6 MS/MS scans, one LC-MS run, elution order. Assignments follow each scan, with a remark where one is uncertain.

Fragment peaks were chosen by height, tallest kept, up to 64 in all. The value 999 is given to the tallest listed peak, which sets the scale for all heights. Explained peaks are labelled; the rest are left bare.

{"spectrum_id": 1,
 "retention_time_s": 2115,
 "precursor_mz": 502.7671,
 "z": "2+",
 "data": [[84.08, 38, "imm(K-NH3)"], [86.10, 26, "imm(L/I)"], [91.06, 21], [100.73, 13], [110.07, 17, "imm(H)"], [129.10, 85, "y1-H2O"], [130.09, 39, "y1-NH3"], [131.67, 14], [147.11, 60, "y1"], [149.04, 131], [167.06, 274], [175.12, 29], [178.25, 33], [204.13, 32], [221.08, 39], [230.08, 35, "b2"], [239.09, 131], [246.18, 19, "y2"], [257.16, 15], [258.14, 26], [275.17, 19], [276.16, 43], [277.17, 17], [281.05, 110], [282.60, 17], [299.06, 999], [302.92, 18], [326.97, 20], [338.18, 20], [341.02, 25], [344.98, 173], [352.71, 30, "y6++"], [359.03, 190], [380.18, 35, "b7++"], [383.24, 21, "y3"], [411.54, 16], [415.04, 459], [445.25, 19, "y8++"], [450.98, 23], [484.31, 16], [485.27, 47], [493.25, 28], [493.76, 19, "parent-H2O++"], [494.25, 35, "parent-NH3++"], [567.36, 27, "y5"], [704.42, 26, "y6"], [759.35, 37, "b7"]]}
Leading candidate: DNAHIAHVK
Posterior probability: 90%
Bond coverage: 7 of 8

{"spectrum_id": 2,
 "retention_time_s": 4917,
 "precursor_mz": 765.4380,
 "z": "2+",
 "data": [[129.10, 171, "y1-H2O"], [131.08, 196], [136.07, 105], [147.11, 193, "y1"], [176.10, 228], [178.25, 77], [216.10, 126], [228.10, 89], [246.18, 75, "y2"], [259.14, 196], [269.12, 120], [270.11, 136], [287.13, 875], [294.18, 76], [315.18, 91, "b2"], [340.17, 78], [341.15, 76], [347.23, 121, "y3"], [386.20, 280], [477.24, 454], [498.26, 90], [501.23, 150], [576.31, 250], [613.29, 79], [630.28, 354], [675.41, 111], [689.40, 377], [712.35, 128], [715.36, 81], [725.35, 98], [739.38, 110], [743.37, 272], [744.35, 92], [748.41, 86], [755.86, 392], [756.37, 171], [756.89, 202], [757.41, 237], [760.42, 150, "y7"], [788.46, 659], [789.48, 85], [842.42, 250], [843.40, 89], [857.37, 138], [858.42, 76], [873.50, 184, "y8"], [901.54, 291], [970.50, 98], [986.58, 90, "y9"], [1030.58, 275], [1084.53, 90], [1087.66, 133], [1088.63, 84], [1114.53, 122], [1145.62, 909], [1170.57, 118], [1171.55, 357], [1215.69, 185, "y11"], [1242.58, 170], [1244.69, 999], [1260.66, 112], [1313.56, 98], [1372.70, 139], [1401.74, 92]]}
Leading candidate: KWQTLIEANVTVK
Posterior probability: 90%
Bond coverage: 7 of 12

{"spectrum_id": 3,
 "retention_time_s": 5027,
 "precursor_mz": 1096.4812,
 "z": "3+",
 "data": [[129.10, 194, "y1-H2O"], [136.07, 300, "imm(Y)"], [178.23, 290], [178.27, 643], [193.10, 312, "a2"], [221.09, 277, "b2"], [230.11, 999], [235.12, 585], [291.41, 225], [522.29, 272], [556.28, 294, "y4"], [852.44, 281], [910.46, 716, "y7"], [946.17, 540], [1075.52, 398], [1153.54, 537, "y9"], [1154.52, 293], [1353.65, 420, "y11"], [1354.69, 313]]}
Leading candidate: GYVTDM[Oxidation]QHYQEM[Oxidation]YQQSINEPEKFFDK
Posterior probability: 60%

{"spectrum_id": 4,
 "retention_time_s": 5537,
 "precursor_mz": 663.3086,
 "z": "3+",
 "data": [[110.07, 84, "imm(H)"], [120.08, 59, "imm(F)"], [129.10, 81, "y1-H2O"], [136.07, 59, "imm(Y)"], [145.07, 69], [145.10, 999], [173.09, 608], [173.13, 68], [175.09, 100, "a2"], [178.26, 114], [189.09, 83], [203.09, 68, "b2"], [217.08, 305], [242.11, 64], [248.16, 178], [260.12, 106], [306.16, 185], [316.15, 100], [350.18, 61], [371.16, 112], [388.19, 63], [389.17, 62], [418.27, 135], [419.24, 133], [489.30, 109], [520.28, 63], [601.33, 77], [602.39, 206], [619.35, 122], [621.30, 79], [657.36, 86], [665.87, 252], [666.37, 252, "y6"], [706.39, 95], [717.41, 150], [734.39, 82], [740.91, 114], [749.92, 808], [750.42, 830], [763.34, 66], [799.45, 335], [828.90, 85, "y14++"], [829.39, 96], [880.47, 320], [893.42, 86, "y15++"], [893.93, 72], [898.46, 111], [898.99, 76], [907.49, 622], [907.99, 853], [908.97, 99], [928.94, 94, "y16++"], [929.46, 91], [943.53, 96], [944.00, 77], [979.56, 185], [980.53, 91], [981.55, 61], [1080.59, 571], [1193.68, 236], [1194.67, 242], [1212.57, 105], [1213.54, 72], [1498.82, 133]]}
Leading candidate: MAEIEGFHYEDTLTGFK
Posterior probability: 90%
Bond coverage: 4 of 16

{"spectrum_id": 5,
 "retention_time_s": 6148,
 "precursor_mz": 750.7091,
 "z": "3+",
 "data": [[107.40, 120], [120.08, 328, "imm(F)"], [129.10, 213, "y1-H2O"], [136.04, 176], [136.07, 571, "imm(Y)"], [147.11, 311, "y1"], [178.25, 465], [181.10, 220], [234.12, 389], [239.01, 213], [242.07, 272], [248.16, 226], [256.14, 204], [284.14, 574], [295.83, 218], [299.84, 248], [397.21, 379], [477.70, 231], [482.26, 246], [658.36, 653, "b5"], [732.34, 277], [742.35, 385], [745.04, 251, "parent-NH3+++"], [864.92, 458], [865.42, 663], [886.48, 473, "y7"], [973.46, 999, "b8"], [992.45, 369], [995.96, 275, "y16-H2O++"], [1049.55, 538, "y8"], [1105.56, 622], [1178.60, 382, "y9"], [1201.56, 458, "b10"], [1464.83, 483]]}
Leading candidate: KLEC[+71.0371]IAEDVEYEVFHVQK
Posterior probability: 90%

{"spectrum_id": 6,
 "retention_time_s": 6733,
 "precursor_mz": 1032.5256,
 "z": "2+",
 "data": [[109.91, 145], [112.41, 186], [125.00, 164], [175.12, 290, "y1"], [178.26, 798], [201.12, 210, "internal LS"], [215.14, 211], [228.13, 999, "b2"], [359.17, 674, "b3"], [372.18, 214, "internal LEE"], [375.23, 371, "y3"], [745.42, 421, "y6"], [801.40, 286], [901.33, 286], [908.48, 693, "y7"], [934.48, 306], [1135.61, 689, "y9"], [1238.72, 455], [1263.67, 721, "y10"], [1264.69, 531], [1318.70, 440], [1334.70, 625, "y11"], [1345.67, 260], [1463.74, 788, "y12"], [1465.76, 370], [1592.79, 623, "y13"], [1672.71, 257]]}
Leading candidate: LNMLEEAQNLYQELLSR
Posterior probability: 99%
Bond coverage: 11 of 16

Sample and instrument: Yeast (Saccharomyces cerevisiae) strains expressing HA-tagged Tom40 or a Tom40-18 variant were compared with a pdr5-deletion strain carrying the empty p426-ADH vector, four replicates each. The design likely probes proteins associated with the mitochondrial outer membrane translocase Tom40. Conditions of this sample: organism: Saccharomyces cerevisiae. Peptides were generated by digestion with trypsin. The experiment used HCD for fragmentation.